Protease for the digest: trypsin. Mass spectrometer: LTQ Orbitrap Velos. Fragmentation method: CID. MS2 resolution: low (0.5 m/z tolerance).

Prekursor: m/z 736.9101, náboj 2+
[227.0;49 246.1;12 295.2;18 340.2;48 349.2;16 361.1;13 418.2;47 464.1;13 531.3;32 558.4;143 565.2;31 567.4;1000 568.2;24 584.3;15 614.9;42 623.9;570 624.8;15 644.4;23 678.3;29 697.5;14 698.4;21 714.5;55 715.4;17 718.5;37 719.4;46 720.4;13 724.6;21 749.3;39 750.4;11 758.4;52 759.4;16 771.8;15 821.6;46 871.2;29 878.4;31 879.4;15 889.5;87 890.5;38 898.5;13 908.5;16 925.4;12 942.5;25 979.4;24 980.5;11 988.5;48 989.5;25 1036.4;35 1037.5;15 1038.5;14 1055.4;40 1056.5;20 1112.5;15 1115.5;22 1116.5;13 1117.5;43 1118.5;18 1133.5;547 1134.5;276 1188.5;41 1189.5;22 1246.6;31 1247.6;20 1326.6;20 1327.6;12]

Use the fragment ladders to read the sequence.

The uncharged mass of the precursor at m/z 736.9101 (2+) is 1471.806 Da.

The y series goes from the C-terminus, and its starting value is water plus a proton (19.018):
y? 565.2: +546.2 = a gap of unknown composition
y? 678.3: +113.1 = L/I
y? 749.3: +71.0 = A
y? 878.4: +129.1 = E
y? 979.4: +101.0 = T
y? 1036.4: +57.0 = G
y? 1133.5: +97.1 = P
y? 1246.6: +113.1 = L/I
Interval from the last y ion to the full peptide (MH+): 226.2 = a gap, perhaps E + P, or L/I + L/I

b ladder from the N-terminus, baseline proton = 1.007:
b2 227.0: +226.0 = a gap, perhaps E + P, or L/I + L/I
b3 340.2: +113.2 = L/I
b? 908.5: +568.3 = a gap of unknown composition
b? 1326.6: +418.1 = a gap of unknown composition
Remaining mass between the last b ion and MH+ - H2O: 128.2 = K/Q

These singly charged ions give only part of the sequence: (226.0 Da)LPGTEAL(418.1 Da)(K/Q). L is written for L/I.

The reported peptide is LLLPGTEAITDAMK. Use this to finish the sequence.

226.0 = LL (calculated 226.168)
418.1 = TDAM (calculated 418.152)
Calculated mass 1471.796 Da; observed 1471.806 Da.

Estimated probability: 0.90
Fragment assignments: y5 565.2, y6 678.3, y7 749.3, y8 878.4, y9 979.4, y10 1036.4, y11 1133.5, y11(2+) 567.4, y12 1246.6, y12(2+) 623.9, b2 227.0, b3 340.2, b9 908.5, b13 1326.6, y11-H2O 1115.5, y11-H2O(2+) 558.4, y7 isotope 750.4, y8 isotope 879.4, y9 isotope 980.5, y10 isotope 1037.5, y11 isotope 1134.5, y12 isotope 1247.6, b13 isotope 1327.6